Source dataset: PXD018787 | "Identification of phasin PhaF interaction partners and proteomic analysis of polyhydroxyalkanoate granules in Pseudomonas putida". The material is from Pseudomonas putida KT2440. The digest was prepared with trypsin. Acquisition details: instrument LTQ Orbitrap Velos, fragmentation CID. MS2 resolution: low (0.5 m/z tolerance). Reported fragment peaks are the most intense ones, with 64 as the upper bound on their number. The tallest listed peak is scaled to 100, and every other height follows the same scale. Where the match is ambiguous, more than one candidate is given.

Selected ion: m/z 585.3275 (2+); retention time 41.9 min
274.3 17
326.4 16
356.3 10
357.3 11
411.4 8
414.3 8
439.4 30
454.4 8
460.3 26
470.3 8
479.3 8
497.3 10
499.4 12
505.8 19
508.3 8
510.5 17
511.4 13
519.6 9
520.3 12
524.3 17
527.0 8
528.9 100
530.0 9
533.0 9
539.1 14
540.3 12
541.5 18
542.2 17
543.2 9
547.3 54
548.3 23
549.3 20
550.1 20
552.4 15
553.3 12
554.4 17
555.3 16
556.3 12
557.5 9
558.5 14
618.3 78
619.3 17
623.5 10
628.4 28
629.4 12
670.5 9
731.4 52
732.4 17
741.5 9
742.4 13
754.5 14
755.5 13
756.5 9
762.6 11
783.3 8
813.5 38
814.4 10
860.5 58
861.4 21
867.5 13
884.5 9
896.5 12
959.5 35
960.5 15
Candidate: LPVELASGEVR
Confidence in the match: 99%
Next best: n/a
Elemental formula: C51H88N14O17; Theoretical neutral mass: 1168.6452 Da; Precursor error: -4.0 ppm; Bond coverage: 8 of 10; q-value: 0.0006; Source protein: fumarylacetoacetase (hmgB, Q88E48); Taxon: Pseudomonas putida; Neutral mass: 1168.640 Da
Peak assignments:
274.3 17 y2 or y5++
326.4 16 unknown
356.3 10 unknown
357.3 11 unknown
411.4 8 a4
414.3 8 unknown
439.4 30 b4
454.4 8 unknown
460.3 26 y4
470.3 8 unknown
479.3 8 unknown
497.3 10 unknown
499.4 12 unknown
505.8 19 unknown
508.3 8 unknown
510.5 17 unknown
511.4 13 unknown
519.6 9 unknown
520.3 12 unknown
524.3 17 unknown
527.0 8 unknown
528.9 100 y10++
530.0 9 unknown
533.0 9 unknown
539.1 14 unknown
540.3 12 unknown
541.5 18 unknown
542.2 17 unknown
543.2 9 unknown
547.3 54 y5
548.3 23 y5 M+1
549.3 20 unknown
550.1 20 unknown
552.4 15 b5
553.3 12 unknown
554.4 17 unknown
555.3 16 unknown
556.3 12 unknown
557.5 9 unknown
558.5 14 unknown
618.3 78 y6
619.3 17 y6 M+1
623.5 10 b6
628.4 28 unknown
629.4 12 unknown
670.5 9 unknown
731.4 52 y7
732.4 17 y7 M+1
741.5 9 unknown
742.4 13 unknown
754.5 14 unknown
755.5 13 unknown
756.5 9 unknown
762.6 11 unknown
783.3 8 unknown
813.5 38 unknown
814.4 10 unknown
860.5 58 y8
861.4 21 y8 M+1
867.5 13 unknown
884.5 9 unknown
896.5 12 b9
959.5 35 y9
960.5 15 y9 M+1